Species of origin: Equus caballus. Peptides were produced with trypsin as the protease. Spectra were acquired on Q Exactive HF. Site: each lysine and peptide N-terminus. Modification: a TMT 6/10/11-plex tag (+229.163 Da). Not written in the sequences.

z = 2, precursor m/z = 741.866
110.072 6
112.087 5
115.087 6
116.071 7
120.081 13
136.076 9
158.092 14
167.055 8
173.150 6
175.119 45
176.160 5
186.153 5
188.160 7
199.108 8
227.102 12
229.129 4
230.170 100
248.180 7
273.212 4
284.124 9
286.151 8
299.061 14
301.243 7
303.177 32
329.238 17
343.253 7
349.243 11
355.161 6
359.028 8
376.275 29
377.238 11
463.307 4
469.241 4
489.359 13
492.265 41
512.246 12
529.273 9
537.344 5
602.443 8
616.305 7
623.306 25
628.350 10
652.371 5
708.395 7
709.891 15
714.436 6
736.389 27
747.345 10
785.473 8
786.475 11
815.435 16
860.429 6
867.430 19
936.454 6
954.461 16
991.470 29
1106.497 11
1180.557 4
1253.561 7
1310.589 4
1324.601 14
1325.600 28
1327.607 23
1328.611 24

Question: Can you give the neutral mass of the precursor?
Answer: Multiplying (m/z − 1.00728) by 2 gives a neutral mass of 1481.717 Da.

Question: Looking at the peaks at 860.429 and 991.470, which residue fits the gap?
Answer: For a gap of 131.041, the match is methionine (M), with residue mass 131.040.

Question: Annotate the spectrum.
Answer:
175.119,y1
303.177,y3
529.273,y5
616.305,y6
747.345,y7
860.429,y8
991.470,y9
1106.497,y10
377.238,b1
492.265,b2
623.306,b3
736.389,b4
867.430,b5
954.461,b6
1180.557,b8
158.092,y1-NH3
229.129,y2-NH3
286.151,y3-NH3
512.246,y5-NH3
936.454,b6-H2O
349.243,a1
708.395,a4
199.108,internal-PE-CO
227.102,internal-PE
284.124,internal-PEG
355.161,internal-PEGA
112.087,R-NH3 immonium
120.081,F immonium
230.170,cleaved tag

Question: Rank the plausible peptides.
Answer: FDMLMSPEGAR
Match confidence: 0.99

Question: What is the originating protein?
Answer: Leucine rich repeat containing 20 (LRRC20, A0A9L0R7U6), residues 213 to 223.

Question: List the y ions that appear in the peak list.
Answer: y1, y3, y5, y6, y7, y8, y9 and y10.

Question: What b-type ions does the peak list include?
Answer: b1, b2, b3, b4, b5, b6 and b8.